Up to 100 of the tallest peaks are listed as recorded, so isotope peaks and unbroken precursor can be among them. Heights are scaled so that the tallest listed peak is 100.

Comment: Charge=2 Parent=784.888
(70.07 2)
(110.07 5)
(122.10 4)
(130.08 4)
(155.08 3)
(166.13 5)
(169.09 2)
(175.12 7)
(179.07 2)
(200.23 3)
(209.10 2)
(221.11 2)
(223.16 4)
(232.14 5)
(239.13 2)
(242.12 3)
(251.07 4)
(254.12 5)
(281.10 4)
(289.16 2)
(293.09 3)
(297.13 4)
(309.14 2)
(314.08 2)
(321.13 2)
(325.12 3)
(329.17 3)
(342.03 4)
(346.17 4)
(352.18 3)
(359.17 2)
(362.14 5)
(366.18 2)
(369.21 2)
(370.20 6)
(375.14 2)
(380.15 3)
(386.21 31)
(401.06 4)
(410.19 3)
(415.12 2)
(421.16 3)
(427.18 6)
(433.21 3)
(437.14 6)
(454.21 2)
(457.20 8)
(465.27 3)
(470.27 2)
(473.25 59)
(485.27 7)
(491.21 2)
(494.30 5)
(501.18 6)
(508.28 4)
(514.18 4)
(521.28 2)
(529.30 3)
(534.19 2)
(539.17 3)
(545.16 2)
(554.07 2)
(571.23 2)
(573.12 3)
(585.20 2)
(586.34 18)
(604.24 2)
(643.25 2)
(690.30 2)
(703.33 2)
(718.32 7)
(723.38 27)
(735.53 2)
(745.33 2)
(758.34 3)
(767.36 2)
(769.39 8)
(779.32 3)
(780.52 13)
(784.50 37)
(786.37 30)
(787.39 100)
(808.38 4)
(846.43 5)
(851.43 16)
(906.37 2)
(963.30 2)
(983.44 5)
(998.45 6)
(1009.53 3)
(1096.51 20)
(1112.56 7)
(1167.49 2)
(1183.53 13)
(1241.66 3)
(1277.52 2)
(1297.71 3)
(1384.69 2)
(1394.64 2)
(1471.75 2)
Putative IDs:
* PSSGQNFQHLSPNR (near certain)
Mods: none; Molecular formula: C66H101N23O22; Theoretical neutral mass: 1567.7492 Da; Bonds covered: 9 of 13; Protein match: Ankyrin repeat domain-containing protein 55 (ANKRD55, Q3KP44); Location: 541-554; Precursor neutral mass: 1567.761 Da; Peptide ends: one end was not made by the enzyme
Interpreted peaks:
70.07 imm. P
110.07 imm. H
175.12 y1
254.12 b3-H2O
289.16 y2
386.21 y3
457.20 b5
473.25 y4
586.34 y5
718.32 b7
723.38 y6
983.44 b9
1096.51 b10
1112.56 y9
1183.53 b11
1384.69 y12
1394.64 b13

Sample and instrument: The biological material was derived from Homo sapiens. Sample details: strain: HEK293; material: cells; genotype: overexpression of FLAG-ANKRD55 isoform 001; extract: total protein extract, FLAG immunoprecipitate; method: nanoLC-MS/MS, LTQ Orbitrap XL, DDA CID. Digested with trypsin. How were the ions fragmented? By CID.